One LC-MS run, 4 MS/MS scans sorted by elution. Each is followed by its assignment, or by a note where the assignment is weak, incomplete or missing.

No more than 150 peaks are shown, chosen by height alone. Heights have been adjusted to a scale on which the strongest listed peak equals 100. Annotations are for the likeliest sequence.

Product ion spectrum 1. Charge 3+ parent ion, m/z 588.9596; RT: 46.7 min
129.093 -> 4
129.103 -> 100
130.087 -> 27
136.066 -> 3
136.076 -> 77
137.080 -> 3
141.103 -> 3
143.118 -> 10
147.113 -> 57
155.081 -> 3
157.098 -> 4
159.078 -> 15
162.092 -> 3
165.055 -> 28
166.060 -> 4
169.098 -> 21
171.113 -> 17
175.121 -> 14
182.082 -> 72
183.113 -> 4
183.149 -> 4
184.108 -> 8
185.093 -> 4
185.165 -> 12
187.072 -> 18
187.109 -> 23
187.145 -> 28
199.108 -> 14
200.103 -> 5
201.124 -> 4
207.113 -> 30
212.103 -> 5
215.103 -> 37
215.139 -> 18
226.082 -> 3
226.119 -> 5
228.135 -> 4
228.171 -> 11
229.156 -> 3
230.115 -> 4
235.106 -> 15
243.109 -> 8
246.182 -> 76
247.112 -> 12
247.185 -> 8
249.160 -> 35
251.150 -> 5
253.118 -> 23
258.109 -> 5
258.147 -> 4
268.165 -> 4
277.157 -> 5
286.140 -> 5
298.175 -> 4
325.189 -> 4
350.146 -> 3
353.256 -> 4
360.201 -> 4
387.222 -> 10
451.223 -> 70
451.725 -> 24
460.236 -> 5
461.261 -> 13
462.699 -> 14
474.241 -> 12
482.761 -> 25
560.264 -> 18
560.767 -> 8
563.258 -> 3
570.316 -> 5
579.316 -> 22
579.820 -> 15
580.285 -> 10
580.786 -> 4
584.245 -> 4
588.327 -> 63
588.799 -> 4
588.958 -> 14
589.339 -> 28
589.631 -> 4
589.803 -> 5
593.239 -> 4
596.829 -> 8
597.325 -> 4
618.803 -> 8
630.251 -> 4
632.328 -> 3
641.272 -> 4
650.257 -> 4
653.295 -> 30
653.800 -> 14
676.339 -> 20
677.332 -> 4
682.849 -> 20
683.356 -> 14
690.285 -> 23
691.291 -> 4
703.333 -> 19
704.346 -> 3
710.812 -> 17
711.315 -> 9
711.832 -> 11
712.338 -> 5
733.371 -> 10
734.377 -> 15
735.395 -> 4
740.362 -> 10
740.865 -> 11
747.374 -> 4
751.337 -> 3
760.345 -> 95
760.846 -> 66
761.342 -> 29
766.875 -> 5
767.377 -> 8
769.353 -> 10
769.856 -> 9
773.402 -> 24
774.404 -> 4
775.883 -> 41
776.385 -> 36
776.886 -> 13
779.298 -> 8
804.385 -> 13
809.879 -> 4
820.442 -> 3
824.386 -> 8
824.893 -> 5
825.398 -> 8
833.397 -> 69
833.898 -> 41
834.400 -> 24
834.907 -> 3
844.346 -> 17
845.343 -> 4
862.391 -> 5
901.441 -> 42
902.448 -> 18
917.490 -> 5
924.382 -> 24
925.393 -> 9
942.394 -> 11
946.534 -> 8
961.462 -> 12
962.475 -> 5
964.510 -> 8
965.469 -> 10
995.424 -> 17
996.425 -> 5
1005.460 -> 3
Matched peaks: y1-18 = 129.103 | b14^2+ = 760.345 | y2 = 246.182 | y15^2+ = 833.397 | b14^2+ 13C = 760.846 | y1 = 147.113 | y14^2+ = 775.883 | y15^2+ 13C = 833.898 | b2 = 215.103 | y14^2+ 13C = 776.385 | b14^2+ 13C2 = 761.342 | y1-17 = 130.087 | y15^2+ 13C2 = 834.400 | a2 = 187.109 | y12^2+ = 682.849 | b8 = 844.346 | prec^3+ = 588.958 | y12^2+ 13C = 683.356 | y14^2+ 13C2 = 776.886 | y8^2+ = 461.261 | y13^2+ 13C = 740.865 | y2-18 = 228.171 | y13^2+ = 740.362 | y15-18^2+ 13C2 = 825.398 | y15-18^2+ = 824.386 | y10^2+ = 596.829 | y14-17^2+ = 767.377 | y2 13C = 247.185 | y15-18^2+ 13C = 824.893 | b3 = 286.140 | y14-18^2+ = 766.875 | y10^2+ 13C = 597.325 | b15^2+ = 809.879 | b8 13C = 845.343 | a3 = 258.147 | y15^2+ 13C3 = 834.907 | y2-17 = 229.156 | b14-18^2+ = 751.337
Peptide candidates:
- VDADGDRDLGSRFDVK (confidence 0.98)
Theoretical neutral mass: 1763.8438 Da; Precursor mass error: +7.4 ppm; Neutral mass: 1763.857 Da

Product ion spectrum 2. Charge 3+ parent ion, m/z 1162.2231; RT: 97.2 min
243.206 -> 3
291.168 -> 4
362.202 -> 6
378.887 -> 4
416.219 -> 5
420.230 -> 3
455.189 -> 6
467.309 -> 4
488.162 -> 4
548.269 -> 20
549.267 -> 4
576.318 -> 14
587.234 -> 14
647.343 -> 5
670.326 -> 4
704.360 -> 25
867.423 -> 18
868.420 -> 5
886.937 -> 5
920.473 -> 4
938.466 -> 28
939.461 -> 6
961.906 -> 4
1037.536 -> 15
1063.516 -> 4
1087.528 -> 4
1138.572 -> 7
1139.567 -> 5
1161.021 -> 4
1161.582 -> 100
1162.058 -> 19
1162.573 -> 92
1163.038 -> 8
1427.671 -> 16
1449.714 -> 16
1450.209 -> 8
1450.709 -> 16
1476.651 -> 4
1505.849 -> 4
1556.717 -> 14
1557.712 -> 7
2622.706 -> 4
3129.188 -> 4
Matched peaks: y10 = 938.466 | y8 = 704.360 | y6 = 548.269 | y9 = 867.423 | y15 = 1427.671 | y30^2+ 13C2 = 1450.709 | y30^2+ = 1449.714 | y11 = 1037.536 | internal PLEHV = 576.318 | b6 = 587.234 | y16 = 1556.717 | y30^2+ 13C = 1450.209 | y12 = 1138.572 | y16 13C = 1557.712 | y4 = 362.202 | y7 = 647.343 | y9 13C = 868.420 | y12 13C = 1139.567 | b18^2+ = 886.937 | y6 13C = 549.267 | y3 = 291.168 | b5 = 488.162
Peptide candidates:
- GGEEDVPLEHVPVQASGAGVEDSSTVAYGVGEAGSK (confidence 0.90)
Theoretical neutral mass: 3483.6278 Da; Precursor mass error: +5.7 ppm; Neutral mass: 3483.647 Da

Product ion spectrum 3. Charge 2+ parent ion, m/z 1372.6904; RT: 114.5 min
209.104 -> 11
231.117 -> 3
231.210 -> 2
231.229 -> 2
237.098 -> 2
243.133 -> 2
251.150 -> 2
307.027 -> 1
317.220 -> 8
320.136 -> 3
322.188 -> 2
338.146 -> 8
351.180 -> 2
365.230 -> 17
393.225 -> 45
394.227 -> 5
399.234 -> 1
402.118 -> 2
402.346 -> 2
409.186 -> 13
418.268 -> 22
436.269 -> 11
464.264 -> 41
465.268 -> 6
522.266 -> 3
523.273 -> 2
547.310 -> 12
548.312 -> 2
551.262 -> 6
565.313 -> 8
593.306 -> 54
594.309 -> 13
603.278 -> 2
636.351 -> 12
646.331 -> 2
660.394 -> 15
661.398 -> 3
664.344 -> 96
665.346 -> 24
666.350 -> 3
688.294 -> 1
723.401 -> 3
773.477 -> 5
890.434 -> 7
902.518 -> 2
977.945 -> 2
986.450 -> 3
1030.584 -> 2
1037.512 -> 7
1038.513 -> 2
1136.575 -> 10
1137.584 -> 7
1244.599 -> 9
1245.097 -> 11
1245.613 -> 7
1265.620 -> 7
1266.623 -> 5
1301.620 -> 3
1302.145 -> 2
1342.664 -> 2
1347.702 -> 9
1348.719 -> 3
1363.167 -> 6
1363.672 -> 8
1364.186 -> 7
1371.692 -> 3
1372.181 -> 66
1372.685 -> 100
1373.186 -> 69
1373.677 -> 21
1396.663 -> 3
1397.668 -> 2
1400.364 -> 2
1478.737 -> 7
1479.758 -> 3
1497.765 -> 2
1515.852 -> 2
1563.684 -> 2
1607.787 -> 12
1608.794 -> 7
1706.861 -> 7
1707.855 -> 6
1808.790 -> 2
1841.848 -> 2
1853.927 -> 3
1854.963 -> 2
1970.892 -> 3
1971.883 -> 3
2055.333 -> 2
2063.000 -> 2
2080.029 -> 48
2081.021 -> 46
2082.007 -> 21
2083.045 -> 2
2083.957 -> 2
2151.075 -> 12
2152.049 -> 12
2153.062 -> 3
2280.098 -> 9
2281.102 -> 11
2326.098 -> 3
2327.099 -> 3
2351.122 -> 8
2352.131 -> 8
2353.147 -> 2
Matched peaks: no ion series assigned
Peptide candidates: none found
Neutral mass: 2743.366 Da

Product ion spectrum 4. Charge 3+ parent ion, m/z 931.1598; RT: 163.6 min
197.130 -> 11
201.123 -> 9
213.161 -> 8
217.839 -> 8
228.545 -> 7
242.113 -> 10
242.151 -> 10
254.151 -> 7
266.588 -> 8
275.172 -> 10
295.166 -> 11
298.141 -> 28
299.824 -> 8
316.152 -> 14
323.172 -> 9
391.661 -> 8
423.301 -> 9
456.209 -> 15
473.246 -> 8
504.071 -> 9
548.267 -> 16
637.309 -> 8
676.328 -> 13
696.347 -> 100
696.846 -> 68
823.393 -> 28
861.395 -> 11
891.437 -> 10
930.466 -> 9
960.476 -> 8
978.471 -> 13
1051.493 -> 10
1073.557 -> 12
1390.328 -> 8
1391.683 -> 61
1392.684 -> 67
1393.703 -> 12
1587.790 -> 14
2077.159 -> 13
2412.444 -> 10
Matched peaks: y14^2+ = 696.347 | y14^2+ 13C = 696.846 | y14 13C = 1392.684 | y14 = 1391.683 | y8 = 823.393 | b3-18 = 298.141 | y6 = 548.267 | internal PGSVD = 456.209 | b3 = 316.152 | y16 = 1587.790 | b9 = 978.471 | y7 = 676.328 | b10-18 = 1073.557 | b8-18 = 861.395 | internal PV = 197.130 | y3 = 275.172 | y10 = 1051.493 | internal PGS = 242.113 | y2-17 = 201.123 | b9-18 = 960.476 | internal IV = 213.161 | internal VPG = 254.151
Peptide candidates:
- DSIFTDSIVLLPVPGSVDIFQGSEGAK (confidence 0.90)
Theoretical neutral mass: 2790.4327 Da; Precursor mass error: +8.9 ppm; Neutral mass: 2790.458 Da

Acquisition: Source species: Nematostella vectensis. The sample: material: whole polyps (3 females pooled); strain: North Carolina population; treatment: control (20 °C, normal conditions). Proteins were digested with trypsin. Tandem mass spectra were obtained on Q Exactive by means of HCD fragmentation.